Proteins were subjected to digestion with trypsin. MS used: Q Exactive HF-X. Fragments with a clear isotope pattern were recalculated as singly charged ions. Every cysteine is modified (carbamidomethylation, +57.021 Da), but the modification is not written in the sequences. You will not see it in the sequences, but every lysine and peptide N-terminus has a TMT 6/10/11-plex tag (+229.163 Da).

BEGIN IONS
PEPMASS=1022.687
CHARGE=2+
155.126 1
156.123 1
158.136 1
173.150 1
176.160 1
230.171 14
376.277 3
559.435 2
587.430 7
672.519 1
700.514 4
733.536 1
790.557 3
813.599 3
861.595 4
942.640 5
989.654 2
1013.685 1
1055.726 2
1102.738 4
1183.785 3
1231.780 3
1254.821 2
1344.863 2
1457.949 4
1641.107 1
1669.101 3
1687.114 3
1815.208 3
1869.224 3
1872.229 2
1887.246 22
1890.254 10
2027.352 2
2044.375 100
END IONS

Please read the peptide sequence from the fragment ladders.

The precursor at m/z 1022.687, charge 2+, has a neutral mass of 2043.359 Da.

y-ion series, C-terminus onward, starting at 19.018 (water plus a proton):
y1 376.277: +357.259 = K(+229.16)
y2 733.536: +357.259 = K(+229.16)
y3 790.557: +57.021 = G
y4 861.595: +71.038 = A
y5 989.654: +128.059 = Q
y6 1102.738: +113.084 = L/I
y7 1231.780: +129.042 = E
y8 1344.863: +113.083 = L/I
y9 1457.949: +113.086 = L/I
What remains between the final y ion and the whole peptide (MH+)? 586.42 = K(+229.16) with the terminal +229.16

Reading the b ions from the N-terminus, with a proton (1.007) as the start:
b1 587.430: +586.423 = K(+229.16) with the terminal +229.16
b2 700.514: +113.084 = L/I
b3 813.599: +113.085 = L/I
b4 942.640: +129.041 = E
b5 1055.726: +113.086 = L/I
b6 1183.785: +128.059 = Q
b7 1254.821: +71.036 = A
b9 1669.101: +414.280 = perhaps G + K(+229.16) (order unknown)
What remains between the final b ion and the whole peptide (MH+, less water)? 357.26 = K(+229.16)

The assignment is KLIELQAGKK, and calculation gives its mass as 2043.359 Da. Note that the steps do not separate L from I.

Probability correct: 99%
Annotated peaks: 376.277 y1, 733.536 y2, 790.557 y3, 861.595 y4, 989.654 y5, 1102.738 y6, 1231.780 y7, 1344.863 y8, 1457.949 y9, 587.430 b1, 700.514 b2, 813.599 b3, 942.640 b4, 1055.726 b5, 1183.785 b6, 1254.821 b7, 1669.101 b9, 559.435 a1, 672.519 a2, 1641.107 a9, 1013.685 precursor-H2O++, 2044.375 precursor, 230.171 tag ion